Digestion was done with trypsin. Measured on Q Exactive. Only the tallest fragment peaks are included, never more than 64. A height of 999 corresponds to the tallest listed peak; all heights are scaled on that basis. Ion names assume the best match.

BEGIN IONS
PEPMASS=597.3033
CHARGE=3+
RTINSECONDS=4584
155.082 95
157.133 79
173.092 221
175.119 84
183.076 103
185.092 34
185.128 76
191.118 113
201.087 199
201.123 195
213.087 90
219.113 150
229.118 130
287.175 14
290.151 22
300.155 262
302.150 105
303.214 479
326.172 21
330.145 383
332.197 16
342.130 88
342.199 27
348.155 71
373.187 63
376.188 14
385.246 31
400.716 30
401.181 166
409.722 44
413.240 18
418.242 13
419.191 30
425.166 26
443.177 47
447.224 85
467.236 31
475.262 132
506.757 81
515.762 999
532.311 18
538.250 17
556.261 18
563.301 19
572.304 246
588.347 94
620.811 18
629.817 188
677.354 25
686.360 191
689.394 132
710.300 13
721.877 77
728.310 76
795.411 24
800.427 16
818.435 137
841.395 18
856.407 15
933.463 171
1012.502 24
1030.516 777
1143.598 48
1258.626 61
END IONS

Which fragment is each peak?
157.133 [int AL-CO] | 173.092 [a2+] | 175.119 [y1+] | 183.076 [b2-H2O+] | 185.092 [int PD-CO] | 185.128 [int AL] | 191.118 [int AF-CO] | 201.087 [b2+] | 201.123 [int LD-CO] | 213.087 [int PD] | 219.113 [int AF] | 229.118 [int LD] | 290.151 [int AFA] | 300.155 [int ALD] | 303.214 [y2+] | 326.172 [int DLP] | 330.145 [b3-H2O+] | 332.197 [int FAL] | 342.130 [int PDE] | 348.155 [b3+] | 400.716 [y7-H2O++] | 401.181 [b4-H2O+] | 409.722 [y7++] | 413.240 [int ALDL] | 418.242 [y3+] | 419.191 [b4+] | 443.177 [int PDET] | 447.224 [int FALD] | 467.236 [y8++] | 475.262 [y4+] | 506.757 [y9-H2O++] | 515.762 [y9++] | 556.261 [int PDETI] | 563.301 [y10-H2O++] | 572.304 [y10++] | 588.347 [y5+] | 620.811 [y11-H2O++] | 629.817 [y11++] | 677.354 [y12-H2O++] | 686.360 [y12++] | 689.394 [y6+] | 721.877 [y13++] | 795.411 [y14++] | 800.427 [y7-H2O+] | 818.435 [y7+] | 933.463 [y8+] | 1012.502 [y9-H2O+] | 1030.516 [y9+] | 1143.598 [y10+] | 1258.626 [y11+]

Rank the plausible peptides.
EAFALDLPDETIGDKR
P(correct): 99%
Lower-ranked matches: n/a

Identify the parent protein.
Flagellar motor protein MotA (F7D13_11025, A0ABX6EIL8, Methylocystis rosea), residues 72 to 87.